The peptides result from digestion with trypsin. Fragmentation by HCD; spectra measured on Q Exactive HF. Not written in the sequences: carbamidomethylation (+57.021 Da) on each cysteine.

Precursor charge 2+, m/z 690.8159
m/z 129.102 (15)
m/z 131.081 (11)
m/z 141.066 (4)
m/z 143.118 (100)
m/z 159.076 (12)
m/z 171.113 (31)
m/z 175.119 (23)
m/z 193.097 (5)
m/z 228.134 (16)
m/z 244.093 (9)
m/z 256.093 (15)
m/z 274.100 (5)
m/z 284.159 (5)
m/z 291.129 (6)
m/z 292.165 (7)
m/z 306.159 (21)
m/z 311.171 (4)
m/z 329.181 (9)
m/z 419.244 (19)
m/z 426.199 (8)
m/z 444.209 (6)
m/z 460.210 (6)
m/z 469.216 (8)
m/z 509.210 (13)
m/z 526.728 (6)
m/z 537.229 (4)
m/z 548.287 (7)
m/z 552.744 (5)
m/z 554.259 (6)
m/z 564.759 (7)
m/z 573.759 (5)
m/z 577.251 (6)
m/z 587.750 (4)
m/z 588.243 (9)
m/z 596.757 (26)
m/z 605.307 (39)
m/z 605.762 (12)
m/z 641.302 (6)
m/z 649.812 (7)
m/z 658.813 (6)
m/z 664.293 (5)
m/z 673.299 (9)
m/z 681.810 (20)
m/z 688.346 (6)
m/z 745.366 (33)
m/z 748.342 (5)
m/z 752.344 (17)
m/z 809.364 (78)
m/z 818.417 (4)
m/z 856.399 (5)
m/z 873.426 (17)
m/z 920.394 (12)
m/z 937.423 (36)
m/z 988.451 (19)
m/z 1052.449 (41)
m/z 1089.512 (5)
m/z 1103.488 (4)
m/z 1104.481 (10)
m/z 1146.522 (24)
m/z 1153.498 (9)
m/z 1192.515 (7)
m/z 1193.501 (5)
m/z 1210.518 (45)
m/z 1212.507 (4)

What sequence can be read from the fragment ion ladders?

The precursor at m/z 690.8159, charge 2+, has a neutral mass of 1379.617 Da.

The y series goes from the C-terminus, and its starting value is water plus a proton (19.018):
y1 175.119: +156.101 = R
y2 306.159: +131.040 = M
y3 419.244: +113.085 = L/I
y4 548.287: +129.043 = E
y5 605.307: +57.020 = G
y6 752.344: +147.037 = M(+15.99)
y7 809.364: +57.020 = G
y8 937.423: +128.059 = Q
y9 1052.449: +115.026 = D
y10 1153.498: +101.049 = T
y11 1210.518: +57.020 = G
What is left from the last y ion to MH+: 170.11 = tentatively A + V, or G + L/I, order unknown

b ladder as read from the N-terminus, with a proton (1.007) as the base:
b2 171.113: +170.106 = tentatively A + V, or G + L/I, order unknown
b3 228.134: +57.021 = G
b4 329.181: +101.047 = T
b5 444.209: +115.028 = D

Partial sequence: [gap 170.106]GTDQGM[+15.9949]GELMR. Any L could be I.

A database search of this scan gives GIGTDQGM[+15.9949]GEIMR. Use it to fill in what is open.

The gap of 170.106 is GI, calculated 170.106.
The whole peptide comes to 1379.617 Da, against 1379.617 measured.

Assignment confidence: 99%
Peak identities:
m/z 131.08: int GT-CO
m/z 141.07: int GT-H2O
m/z 143.12: a(2)
m/z 159.08: int GT
m/z 171.11: b(2)
m/z 175.12: y(1)
m/z 228.13: b(3)
m/z 244.09: int DQ
m/z 306.16: y(2)
m/z 311.17: b(4)-H2O
m/z 329.18: b(4)
m/z 419.24: y(3)
m/z 426.20: b(5)-H2O
m/z 444.21: b(5)
m/z 460.21: y(8)-H2O++
m/z 469.22: y(8)++
m/z 526.73: y(9)++
m/z 548.29: y(4)
m/z 554.26: b(6)-H2O
m/z 573.76: y(11)-CH4SO++
m/z 577.25: y(10)++
m/z 596.76: y(11)-H2O++
m/z 605.31: y(5)
m/z 605.76: y(11)++
m/z 658.81: precursor-CH4SO++
m/z 681.81: precursor-H2O++
m/z 688.35: y(6)-CH4SO
m/z 745.37: y(7)-CH4SO
m/z 752.34: y(6)
m/z 809.36: y(7)
m/z 873.43: y(8)-CH4SO
m/z 920.39: y(8)-NH3
m/z 937.42: y(8)
m/z 988.45: y(9)-CH4SO
m/z 1052.45: y(9)
m/z 1146.52: y(11)-CH4SO
m/z 1153.50: y(10)
m/z 1192.52: y(11)-H2O
m/z 1193.50: y(11)-NH3
m/z 1210.52: y(11)